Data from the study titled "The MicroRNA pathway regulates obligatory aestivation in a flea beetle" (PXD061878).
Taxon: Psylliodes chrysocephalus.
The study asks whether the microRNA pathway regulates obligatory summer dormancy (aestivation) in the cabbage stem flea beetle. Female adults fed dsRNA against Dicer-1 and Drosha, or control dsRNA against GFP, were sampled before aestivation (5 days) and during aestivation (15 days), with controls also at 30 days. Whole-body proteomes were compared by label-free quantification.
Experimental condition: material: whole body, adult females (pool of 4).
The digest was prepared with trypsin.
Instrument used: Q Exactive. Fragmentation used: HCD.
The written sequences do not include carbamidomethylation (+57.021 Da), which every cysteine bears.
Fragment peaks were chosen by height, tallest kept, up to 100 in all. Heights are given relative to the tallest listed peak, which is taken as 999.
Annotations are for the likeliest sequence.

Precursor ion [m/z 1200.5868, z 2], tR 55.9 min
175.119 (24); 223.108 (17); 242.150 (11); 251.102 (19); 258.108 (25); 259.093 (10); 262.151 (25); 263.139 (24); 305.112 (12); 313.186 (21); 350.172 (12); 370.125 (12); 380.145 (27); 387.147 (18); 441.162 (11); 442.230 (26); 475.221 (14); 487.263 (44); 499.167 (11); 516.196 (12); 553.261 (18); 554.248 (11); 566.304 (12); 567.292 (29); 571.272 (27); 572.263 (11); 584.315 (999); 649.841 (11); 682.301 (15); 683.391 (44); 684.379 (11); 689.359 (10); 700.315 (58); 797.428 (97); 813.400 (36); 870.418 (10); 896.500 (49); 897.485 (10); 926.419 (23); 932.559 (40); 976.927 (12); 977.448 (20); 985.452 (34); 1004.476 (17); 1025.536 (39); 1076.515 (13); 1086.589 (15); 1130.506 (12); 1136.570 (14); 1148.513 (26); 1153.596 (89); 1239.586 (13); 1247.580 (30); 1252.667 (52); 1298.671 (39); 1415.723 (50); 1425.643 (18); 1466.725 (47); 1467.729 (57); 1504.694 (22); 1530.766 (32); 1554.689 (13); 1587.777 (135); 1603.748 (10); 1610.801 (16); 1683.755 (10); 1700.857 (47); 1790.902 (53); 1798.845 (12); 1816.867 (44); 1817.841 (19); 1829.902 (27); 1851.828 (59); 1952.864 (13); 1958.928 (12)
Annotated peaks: 175.119 (y1) | 242.150 (internal LQ) | 258.108 (internal QE) | 259.093 (internal EE) | 262.151 (y2) | 263.139 (internal YV) | 313.186 (b3) | 442.230 (b4) | 487.263 (y4) | 516.196 (internal QEEE) | 553.261 (b5-H2O) | 554.248 (b5-NH3) | 566.304 (y5-H2O) | 567.292 (y5-NH3) | 571.272 (b5) | 584.315 (y5) | 682.301 (b6-H2O) | 683.391 (y6) | 700.315 (b6) | 797.428 (y7) | 813.400 (b7) | 870.418 (b8) | 896.500 (y8) | 985.452 (b9) | 1025.536 (y9) | 1130.506 (b10-H2O) | 1136.570 (y10-NH3) | 1148.513 (b10) | 1153.596 (y10) | 1247.580 (b11) | 1252.667 (y11) | 1415.723 (y12) | 1504.694 (b13) | 1530.766 (y13) | 1587.777 (y14) | 1603.748 (b14) | 1700.857 (y15) | 1798.845 (b16-H2O) | 1816.867 (b16) | 1829.902 (y16) | 1958.928 (y17)
Rank 1: ALQEEELGDYVQEVNVPPQSR
Certainty: 99%
Next best: none
Share of listed intensity explained: 77%; Cleavages seen: 17 of 20; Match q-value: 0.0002; Protein match: PDZ domain-containing protein (PSYICH_LOCUS9258, A0A9P0GFR4); Position in protein: 282-302; Measured neutral mass: 2399.159 Da; Order not fixed by the main ion series: A1-Q3, P18-Q19